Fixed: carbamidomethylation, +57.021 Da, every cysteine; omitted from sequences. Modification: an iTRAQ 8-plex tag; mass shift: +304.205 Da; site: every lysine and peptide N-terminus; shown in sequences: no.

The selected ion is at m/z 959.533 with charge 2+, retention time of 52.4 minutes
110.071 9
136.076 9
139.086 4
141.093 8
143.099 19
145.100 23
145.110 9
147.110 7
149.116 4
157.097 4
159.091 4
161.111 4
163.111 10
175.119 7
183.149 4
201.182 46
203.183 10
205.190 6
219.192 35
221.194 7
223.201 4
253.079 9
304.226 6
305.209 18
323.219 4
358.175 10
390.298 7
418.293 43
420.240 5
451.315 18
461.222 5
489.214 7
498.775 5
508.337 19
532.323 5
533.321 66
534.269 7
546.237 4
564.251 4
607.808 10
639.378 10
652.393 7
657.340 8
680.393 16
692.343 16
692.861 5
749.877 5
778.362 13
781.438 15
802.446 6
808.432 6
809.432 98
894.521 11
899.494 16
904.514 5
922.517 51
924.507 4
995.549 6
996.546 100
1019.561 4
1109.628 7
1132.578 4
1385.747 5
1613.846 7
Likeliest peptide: LDFEIPPYMGK, probability 99%
Calculated mass: 1917.0531 Da; Share of listed intensity explained: 59%; Bonds covered: 10 of 10; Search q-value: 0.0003; Taxon: Penaeus vannamei; Neutral mass: 1917.051 Da; Order not shown by the fragments: none
Fragment assignments: 996.546 [y6] | 809.432 [b4] | 533.321 [b2] | 922.517 [b5] | 418.293 [b1] | 508.337 [y2] | 451.315 [y1] | 680.393 [b3] | 899.494 [y5] | 781.438 [a4] | 894.521 [a5] | 358.175 [internal-PPY] | 639.378 [y3] | 136.076 [immonium Y] | 489.214 [internal-PPYM] | 652.393 [a3] | 390.298 [a1] | 1109.628 [y7] | 802.446 [y4] | 498.775 [y6++] | 1385.747 [y9] | 904.514 [b5-H2O] | 1019.561 [b6] | 546.237 [internal-PPYMG]

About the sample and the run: Species: Penaeus vannamei. The sample: material: hepatopancreas; treatment: white spot syndrome virus infection; time: 12 h post infection. The proteins had been digested by trypsin. Data acquired on Q Exactive HF.